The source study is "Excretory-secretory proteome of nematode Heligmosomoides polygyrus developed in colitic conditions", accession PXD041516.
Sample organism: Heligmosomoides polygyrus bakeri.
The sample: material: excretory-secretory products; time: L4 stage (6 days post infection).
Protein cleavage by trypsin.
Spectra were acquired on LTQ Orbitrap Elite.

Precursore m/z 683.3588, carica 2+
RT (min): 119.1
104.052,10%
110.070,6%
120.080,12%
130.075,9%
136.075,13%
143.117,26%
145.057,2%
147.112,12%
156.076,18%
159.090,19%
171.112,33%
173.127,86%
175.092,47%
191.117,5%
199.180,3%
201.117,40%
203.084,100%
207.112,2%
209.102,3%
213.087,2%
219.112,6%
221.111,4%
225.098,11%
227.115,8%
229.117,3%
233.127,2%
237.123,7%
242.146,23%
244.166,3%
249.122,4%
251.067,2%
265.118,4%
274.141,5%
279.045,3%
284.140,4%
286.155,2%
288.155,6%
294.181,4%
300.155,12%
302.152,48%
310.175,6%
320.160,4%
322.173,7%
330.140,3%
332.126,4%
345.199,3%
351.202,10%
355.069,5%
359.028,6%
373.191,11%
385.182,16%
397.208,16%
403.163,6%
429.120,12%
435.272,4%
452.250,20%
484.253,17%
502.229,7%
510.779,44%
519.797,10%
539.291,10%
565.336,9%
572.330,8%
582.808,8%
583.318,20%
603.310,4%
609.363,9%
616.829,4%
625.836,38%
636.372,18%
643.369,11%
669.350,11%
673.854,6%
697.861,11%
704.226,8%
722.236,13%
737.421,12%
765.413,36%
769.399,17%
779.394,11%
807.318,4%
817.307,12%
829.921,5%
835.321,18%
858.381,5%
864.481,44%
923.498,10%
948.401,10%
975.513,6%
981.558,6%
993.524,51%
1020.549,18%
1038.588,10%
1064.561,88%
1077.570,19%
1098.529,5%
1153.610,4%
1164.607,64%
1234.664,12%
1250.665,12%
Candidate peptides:
* MAVAEVEALTGFK | 0.99
Formula: C61H100N14O19S | Monoisotopic mass: 1364.7010 Da | Backbone bonds with an ion: 12 of 12 | Cleavage: one end was not made by the enzyme | Order taken from the database: none
Peak annotations: 104.052 is imm M, 120.080 is imm F, 147.112 is y1, 175.092 is a2, 203.084 is b2, 284.140 is b3-H2O, 294.181 is y2, 300.155 is int. VAE, 302.152 is b3, 310.175 is y6-NH3++, 351.202 is y3, 373.191 is b4, 452.250 is y4, 502.229 is b5, 565.336 is y5, 636.372 is y6, 765.413 is y7, 864.481 is y8, 975.513 is y9-H2O, 993.524 is y9, 1064.561 is y10, 1234.664 is y12